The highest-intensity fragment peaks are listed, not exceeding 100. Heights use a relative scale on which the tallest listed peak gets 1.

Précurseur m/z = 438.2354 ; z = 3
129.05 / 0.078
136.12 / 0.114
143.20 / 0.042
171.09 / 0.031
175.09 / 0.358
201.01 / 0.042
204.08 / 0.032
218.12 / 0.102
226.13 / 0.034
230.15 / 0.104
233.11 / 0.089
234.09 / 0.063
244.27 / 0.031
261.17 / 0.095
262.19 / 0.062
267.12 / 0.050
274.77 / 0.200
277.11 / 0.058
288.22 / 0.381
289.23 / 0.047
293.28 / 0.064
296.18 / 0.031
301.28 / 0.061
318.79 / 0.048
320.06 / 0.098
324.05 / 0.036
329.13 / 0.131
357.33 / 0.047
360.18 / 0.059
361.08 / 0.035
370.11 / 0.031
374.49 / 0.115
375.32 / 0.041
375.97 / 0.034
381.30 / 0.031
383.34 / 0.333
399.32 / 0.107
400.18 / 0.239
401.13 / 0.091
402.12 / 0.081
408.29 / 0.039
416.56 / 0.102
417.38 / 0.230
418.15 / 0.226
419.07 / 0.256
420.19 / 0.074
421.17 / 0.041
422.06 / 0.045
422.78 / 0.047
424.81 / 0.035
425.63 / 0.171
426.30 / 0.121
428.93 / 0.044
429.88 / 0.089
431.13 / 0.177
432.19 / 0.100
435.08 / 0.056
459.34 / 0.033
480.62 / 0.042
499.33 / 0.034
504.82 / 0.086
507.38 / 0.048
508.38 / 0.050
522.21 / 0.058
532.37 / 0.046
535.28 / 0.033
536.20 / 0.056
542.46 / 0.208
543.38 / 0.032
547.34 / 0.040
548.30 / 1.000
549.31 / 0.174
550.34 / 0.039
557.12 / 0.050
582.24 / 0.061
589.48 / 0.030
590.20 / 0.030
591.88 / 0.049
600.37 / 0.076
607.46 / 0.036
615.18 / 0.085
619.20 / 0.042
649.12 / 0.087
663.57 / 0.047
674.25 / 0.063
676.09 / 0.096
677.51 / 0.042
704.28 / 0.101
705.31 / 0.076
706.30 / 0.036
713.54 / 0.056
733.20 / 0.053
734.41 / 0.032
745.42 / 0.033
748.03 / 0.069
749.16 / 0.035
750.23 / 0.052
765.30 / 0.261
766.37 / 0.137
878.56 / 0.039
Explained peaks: 175.09 y1 +R | 288.22 y2 +L | 218.12 y3++ +F | 548.30 y4 +L | 274.77 y4++ | 542.46 y8++ | 230.15 b2 +TK | 522.21 b4 +YE | 765.30 b6 +NE | 383.34 b6++ | 136.12 immonium Y | 549.31 y4 13C | 766.37 b6 13C
Putative peptide: TKYENELFLR (prob. 0.99)
Molecular formula: C60H93N15O18
Monoisotopic mass: 1311.6823 Da
Matched intensity: 37%
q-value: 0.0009
Residues the ladder does not order: T1-K2, Y3-E4, N5-E6

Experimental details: Organism of origin: Mus musculus. Sample details: treatment: pulsed SILAC heavy lysine diet. The digestion used trypsin. Fragment ions were generated by CID. MS2 resolution: low (0.5 m/z tolerance).